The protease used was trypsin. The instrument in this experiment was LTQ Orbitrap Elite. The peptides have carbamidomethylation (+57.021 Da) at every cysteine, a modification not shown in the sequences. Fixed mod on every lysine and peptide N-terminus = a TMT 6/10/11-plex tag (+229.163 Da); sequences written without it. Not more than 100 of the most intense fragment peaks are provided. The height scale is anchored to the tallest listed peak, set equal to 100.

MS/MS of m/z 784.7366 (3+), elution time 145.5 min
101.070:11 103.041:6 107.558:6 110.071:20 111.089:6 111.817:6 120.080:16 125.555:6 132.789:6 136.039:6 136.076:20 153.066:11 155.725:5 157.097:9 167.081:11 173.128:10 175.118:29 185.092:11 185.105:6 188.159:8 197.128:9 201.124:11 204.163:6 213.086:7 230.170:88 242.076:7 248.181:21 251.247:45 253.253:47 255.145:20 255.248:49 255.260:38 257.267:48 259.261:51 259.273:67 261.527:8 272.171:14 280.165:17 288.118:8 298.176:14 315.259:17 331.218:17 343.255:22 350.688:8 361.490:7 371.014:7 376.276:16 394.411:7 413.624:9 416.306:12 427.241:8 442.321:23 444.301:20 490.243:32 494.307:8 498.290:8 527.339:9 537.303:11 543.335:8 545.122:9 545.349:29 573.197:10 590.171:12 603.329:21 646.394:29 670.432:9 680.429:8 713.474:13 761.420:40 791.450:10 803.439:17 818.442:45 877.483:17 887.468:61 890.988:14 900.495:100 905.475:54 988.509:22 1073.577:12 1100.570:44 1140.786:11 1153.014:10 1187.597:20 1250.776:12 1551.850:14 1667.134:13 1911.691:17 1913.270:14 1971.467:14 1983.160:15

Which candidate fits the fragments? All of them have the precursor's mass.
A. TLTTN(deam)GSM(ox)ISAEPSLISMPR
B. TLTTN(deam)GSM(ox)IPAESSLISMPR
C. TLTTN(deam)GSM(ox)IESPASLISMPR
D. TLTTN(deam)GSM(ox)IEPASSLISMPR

A = TLTTN(deam)GSM(ox)ISAEPSLISMPR.

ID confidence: 99%
Peak labels: 900.495 is y8; 230.170 is whole tag; 887.468 is b7-H2O; 905.475 is b7; 818.442 is b6; 1100.570 is y10; 761.420 is b5; 490.243 is y4; 545.349 is b3; 646.394 is b4; 175.118 is y1; 988.509 is b8-CH4SO; 603.329 is y5; 255.145 is y2-NH3; 1187.597 is y11; 444.301 is b2; 803.439 is y7; 877.483 is a7; 280.165 is internal-PSL-H2O; 331.218 is b1; 298.176 is internal-PSL; 272.171 is y2; 416.306 is a2; 527.339 is b3-H2O; 498.290 is internal-PSLIS; 288.118 is internal-SAE